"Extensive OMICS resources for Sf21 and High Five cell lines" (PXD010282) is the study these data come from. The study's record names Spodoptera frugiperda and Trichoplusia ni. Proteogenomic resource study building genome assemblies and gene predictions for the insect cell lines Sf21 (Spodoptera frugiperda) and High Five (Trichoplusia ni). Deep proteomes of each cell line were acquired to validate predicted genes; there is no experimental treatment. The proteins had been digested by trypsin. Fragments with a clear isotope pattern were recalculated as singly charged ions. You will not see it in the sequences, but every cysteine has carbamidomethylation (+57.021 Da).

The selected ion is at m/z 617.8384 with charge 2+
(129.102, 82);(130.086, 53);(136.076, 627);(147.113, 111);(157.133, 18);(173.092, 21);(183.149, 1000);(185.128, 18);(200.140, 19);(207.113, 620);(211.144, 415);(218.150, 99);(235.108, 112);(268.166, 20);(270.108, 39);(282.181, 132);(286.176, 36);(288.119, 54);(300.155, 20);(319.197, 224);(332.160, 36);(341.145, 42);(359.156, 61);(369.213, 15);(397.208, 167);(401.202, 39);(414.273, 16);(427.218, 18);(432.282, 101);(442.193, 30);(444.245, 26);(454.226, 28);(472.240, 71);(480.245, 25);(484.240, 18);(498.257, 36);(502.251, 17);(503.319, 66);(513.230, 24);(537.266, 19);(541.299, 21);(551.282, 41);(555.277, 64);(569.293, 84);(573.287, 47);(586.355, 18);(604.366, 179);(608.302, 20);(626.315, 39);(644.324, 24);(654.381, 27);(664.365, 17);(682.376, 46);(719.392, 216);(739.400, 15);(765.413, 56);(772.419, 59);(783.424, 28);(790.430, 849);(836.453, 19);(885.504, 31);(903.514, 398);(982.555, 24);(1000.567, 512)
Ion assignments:
m/z 147.113: y(1) +K
m/z 218.150: y(2) +A
m/z 319.197: y(3) +T
m/z 432.282: y(4) +L
m/z 503.319: y(5) +A
m/z 604.366: y(6) +T
m/z 719.392: y(7) +D
m/z 790.430: y(8) +A
m/z 903.514: y(9) +L
m/z 1000.567: y(10) +P
m/z 235.108: b(2) +AY
m/z 332.160: b(3) +P
m/z 129.102: y(1)-18
m/z 130.086: y(1)-17
m/z 200.140: y(2)-18
m/z 414.273: y(4)-18
m/z 586.355: y(6)-18
m/z 772.419: y(8)-18
m/z 885.504: y(9)-18
m/z 982.555: y(10)-18
m/z 207.113: a(2)
m/z 157.133: int. LA-28
m/z 173.092: int. TA
m/z 183.149: int. PL-28
m/z 185.128: int. LA
m/z 211.144: int. PL
m/z 268.166: int. TAL-18
m/z 270.108: int. ADT-18
m/z 282.181: int. PLA
m/z 286.176: int. TAL
m/z 288.119: int. ADT
m/z 300.155: int. LAD
m/z 359.156: int. ADTA
m/z 397.208: int. PLAD
m/z 401.202: int. LADT
m/z 498.257: int. PLADT
m/z 569.293: int. PLADTA
m/z 136.076: imm(Y)
Best hit: AYPLADTALTAK
Confidence: firm, 99%
PTMs: none
Precursor mass error: +1.4 ppm
Organism: Spodoptera frugiperda